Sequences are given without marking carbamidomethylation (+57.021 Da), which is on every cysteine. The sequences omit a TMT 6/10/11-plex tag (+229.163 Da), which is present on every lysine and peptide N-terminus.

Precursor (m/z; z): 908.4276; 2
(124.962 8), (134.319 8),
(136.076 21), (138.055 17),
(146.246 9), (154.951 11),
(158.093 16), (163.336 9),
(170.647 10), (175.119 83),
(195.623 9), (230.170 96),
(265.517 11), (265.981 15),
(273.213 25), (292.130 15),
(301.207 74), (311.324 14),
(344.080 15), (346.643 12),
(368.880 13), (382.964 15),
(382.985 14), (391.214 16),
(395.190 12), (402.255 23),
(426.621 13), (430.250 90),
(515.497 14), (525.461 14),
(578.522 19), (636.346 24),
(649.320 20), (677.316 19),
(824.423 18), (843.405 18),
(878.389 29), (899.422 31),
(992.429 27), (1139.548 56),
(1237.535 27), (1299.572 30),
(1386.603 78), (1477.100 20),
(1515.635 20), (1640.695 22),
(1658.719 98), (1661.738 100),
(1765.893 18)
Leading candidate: AESCGSGNSTGYQIR
Est. probability: 99%
Precursor error: -0.8 ppm | Explained intensity: 60% | Bond coverage: 9 of 14 | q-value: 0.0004 | From protein: ATP-dependent DNA/RNA helicase DHX36 (DHX36, Q9H2U1)
Fragment annotation: immonium Y 136.08, y1-NH3 158.09, y1 175.12, tag ion 230.17, a1 273.21, internal YQ 292.13, b1 301.21, a2 402.26, b2 430.25, y5 636.35, a4 649.32, b4 677.32, y7 824.42, b7 878.39, precursor-H2O(2+) 899.42, b8 992.43, y11 1139.55, b11 1237.54, y12 1299.57, y13 1386.60, y14 1515.64

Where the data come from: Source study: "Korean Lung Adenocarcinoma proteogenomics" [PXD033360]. Biological source: Homo sapiens. The sample: material: lung tissue; clinical group: never-smoker lung adenocarcinoma without EGFR or ALK alteration; extract: tryptic peptides, high-pH reversed-phase fraction, global proteome; fraction: 16. For digestion, trypsin was used. Fragmentation was carried out by HCD, with Q Exactive as the instrument.